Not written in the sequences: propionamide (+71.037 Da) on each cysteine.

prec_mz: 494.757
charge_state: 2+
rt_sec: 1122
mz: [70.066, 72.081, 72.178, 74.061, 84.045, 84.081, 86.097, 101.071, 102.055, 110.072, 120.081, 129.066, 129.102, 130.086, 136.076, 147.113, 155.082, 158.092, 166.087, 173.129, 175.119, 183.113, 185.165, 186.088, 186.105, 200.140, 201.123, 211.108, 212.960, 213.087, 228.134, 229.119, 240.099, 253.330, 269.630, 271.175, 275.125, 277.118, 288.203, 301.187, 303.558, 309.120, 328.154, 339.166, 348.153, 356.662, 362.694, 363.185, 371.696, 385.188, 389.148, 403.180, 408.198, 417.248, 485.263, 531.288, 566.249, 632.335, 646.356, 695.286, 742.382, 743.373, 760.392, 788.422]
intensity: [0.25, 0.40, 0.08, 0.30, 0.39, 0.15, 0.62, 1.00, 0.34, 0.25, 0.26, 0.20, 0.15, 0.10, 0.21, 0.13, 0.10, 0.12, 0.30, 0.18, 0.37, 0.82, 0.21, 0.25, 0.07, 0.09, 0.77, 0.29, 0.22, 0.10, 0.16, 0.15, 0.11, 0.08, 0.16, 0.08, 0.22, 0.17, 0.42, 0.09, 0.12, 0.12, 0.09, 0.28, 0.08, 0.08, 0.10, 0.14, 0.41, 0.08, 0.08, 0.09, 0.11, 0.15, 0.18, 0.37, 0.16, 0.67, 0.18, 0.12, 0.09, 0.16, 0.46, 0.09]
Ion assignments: y1 = 175.119, y2 = 288.203, y3 = 417.248, y4 = 531.288, y5 = 632.335, y6 = 760.392, b2 = 229.119, y1-NH3 = 158.092, y2-NH3 = 271.175, y6-H2O = 742.382, y6-NH3 = 743.373, y6-H2O++ = 371.696, b2-H2O = 211.108, b3-H2O = 339.166, a1 = 102.055, a2 = 201.123, int VQ-CO = 200.140, int VQ = 228.134, immonium V = 72.081, immonium T = 74.061, immonium E-H2O = 84.045, immonium L/I = 86.097, immonium Q = 101.071
Peptide call: EVQTNELR
Certainty: 99%
Modifications: none; Elemental formula: C40H69N13O16; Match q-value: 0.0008; Precursor neutral mass: 987.499 Da; Residues the ladder does not order: E1-V2

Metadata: Sample origin: Bos taurus. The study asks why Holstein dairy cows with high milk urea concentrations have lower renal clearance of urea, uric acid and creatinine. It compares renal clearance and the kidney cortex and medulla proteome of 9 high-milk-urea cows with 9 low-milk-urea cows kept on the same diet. Sample details: strain: German Holstein; material: kidney cortex and medulla; medium: total mixed ration, 15% crude protein. The protease used was trypsin. Spectra from Q Exactive HF.